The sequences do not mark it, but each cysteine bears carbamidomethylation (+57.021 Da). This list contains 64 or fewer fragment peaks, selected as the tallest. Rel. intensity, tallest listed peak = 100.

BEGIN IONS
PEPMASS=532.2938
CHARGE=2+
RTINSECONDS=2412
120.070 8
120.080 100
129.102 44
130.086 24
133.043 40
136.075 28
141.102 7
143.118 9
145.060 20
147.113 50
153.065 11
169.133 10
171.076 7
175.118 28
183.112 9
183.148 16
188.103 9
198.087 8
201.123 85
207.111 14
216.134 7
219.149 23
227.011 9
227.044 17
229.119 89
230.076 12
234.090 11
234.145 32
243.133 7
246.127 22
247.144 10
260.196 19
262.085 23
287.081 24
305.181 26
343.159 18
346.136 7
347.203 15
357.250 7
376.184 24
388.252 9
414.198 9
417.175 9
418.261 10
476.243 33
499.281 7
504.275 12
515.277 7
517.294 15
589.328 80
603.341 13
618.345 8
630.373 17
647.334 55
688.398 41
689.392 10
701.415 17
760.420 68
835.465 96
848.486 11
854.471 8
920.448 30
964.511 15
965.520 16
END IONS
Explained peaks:
- imm F, 120.08
- y1, 175.12
- a2, 201.12
- b2, 229.12
- y3, 347.20
- b3, 376.18
- y4, 476.24
- y5, 589.33
- y6, 688.40
- y7, 835.47
- y8, 964.51
- y8 isotope, 965.52
Ranking: {"VEFVIETAR": "99%"}
Mods: none
Molecular formula: C48H78N12O15
Calculated mass: 1062.5710 Da
Mass error: +2.0 ppm
Matched intensity: 41%
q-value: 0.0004
Source protein: Interferon regulatory factor 2-binding protein 2 (IRF2BP2, Q7Z5L9)
Residues: 49-57

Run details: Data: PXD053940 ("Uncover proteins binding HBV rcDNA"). Sample source (organism): Homo sapiens. The sample: strain: HepG2-NTCP-K7; material: cell extract; time: 5 min; extract: streptavidin bead pull-down, urea elution. The enzyme used for digestion was trypsin. Acquisition: HCD on Orbitrap Exploris 480.